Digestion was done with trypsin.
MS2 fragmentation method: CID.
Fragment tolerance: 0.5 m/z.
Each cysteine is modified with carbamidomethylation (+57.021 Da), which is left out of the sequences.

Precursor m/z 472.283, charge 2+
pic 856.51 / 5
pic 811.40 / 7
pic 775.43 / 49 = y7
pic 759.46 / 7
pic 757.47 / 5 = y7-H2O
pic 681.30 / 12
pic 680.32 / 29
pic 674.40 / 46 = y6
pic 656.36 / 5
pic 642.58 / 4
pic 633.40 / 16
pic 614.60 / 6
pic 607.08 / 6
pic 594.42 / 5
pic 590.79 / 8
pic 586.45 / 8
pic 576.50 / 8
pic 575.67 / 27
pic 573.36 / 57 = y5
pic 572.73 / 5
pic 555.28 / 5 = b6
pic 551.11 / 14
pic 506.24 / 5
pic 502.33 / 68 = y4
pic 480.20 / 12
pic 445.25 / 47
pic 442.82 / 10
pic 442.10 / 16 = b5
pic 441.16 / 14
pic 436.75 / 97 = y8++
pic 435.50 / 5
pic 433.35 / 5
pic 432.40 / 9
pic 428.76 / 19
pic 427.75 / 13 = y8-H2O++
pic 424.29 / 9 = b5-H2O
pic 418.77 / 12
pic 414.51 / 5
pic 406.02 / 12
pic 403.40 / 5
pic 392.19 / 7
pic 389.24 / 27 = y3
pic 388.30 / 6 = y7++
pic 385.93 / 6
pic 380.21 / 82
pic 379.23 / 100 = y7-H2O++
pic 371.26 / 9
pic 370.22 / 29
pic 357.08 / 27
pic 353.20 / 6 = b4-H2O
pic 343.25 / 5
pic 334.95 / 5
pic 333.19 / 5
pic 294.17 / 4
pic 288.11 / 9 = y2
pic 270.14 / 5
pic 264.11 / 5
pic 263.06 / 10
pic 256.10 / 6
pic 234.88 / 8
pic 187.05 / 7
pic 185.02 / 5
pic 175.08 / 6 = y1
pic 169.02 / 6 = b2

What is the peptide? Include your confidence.
APTTALTLR
Probability: 0.99
Close rivals: none close

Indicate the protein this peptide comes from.
SH3 and multiple ankyrin repeat domains protein 2 (Shank2, Q80Z38, Mus musculus), residues 361 to 369 (shared; other genes: 1).

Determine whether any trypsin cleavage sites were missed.
No missed sites.

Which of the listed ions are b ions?
b2, b5 and b6.

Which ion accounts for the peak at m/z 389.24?
Ion y3 is the peak at m/z 389.24: the last 3 residues (TLR), charge 1+.